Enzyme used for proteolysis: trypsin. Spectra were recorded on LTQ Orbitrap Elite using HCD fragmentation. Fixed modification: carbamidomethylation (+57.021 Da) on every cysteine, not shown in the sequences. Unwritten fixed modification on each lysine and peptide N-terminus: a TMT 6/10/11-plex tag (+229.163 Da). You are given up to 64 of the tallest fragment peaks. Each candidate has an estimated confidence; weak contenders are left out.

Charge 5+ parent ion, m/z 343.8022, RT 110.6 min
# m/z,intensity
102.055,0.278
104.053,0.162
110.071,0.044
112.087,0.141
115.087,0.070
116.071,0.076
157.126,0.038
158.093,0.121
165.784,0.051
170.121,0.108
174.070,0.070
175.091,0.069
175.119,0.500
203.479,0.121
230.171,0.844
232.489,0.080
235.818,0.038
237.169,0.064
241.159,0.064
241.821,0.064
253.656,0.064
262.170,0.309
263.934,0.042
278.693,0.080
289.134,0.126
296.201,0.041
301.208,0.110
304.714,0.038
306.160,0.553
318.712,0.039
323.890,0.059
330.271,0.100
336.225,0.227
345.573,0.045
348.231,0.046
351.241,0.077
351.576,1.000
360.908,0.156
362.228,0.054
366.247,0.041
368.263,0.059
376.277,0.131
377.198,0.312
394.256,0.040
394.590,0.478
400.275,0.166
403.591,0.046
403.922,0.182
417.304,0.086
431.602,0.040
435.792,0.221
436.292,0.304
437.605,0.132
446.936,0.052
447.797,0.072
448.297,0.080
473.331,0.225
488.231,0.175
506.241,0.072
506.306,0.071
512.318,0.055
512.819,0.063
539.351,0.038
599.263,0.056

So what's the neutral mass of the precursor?
That works out to 1713.975 Da: (m/z − 1.00728) × 5.

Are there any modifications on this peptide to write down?
No modifications to list.

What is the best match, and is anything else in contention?
1. HRISKEEAMR, 0.99

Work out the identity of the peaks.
{"230.171": "cleaved tag", "306.160": "y(2)", "175.119": "y(1)", "377.198": "y(3)", "262.170": "b(2) 2+", "102.055": "immonium E", "403.922": "b(6) 3+", "488.231": "y(4)-H2O", "104.053": "immonium M", "360.908": "b(5) 3+", "112.087": "immonium R-NH3", "289.134": "y(2)-NH3", "158.093": "y(1)-NH3", "506.241": "y(4)", "506.306": "b(2)-NH3", "253.656": "b(2)-NH3 2+", "241.821": "b(4) 3+", "362.228": "b(4) 2+", "446.936": "b(7) 3+", "110.071": "immonium H", "318.712": "b(3) 2+"}

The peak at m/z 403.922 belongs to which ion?
Ion b(6) 3+ is the peak at m/z 403.922: the first 6 residues (HRISKE), charge 3+.